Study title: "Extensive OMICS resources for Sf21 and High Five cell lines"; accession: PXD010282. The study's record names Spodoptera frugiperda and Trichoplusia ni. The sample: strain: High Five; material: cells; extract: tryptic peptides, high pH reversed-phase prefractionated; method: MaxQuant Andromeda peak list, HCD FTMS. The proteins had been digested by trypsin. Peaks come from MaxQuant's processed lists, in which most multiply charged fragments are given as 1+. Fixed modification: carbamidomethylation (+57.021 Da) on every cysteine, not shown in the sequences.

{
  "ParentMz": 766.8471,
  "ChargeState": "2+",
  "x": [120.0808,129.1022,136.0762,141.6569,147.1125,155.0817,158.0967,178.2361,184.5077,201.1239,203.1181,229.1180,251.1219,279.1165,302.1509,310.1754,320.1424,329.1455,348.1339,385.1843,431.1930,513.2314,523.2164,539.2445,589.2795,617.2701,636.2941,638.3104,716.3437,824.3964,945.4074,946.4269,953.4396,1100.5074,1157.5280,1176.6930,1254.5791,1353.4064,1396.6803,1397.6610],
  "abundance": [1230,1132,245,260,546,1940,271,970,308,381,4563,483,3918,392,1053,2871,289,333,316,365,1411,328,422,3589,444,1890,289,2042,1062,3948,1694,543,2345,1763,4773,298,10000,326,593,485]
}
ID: FMPGFEWVGGDYK, probability 99%
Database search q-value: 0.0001
Protein: Glycosylphosphatidylinositol anchor attachment 1 protein (LOC113493745, A0A7E5VH66)
Order taken from the database: F1-M2, G9-D11
Labelled peaks: 120.0808 (imm F); 129.1022 (y1-H2O); 136.0762 (imm Y); 147.1125 (y1); 155.0817 (int(PG)); 251.1219 (a2); 279.1165 (b2); 302.1509 (int(PGF)); 310.1754 (y2); 329.1455 (int(VGGD)); 431.1930 (int(PGFE)); 539.2445 (y5); 617.2701 (int(PGFEW)); 638.3104 (y6); 716.3437 (int(PGFEWV)); 824.3964 (y7); 953.4396 (y8); 1100.5074 (y9); 1157.5280 (y10); 1254.5791 (y11)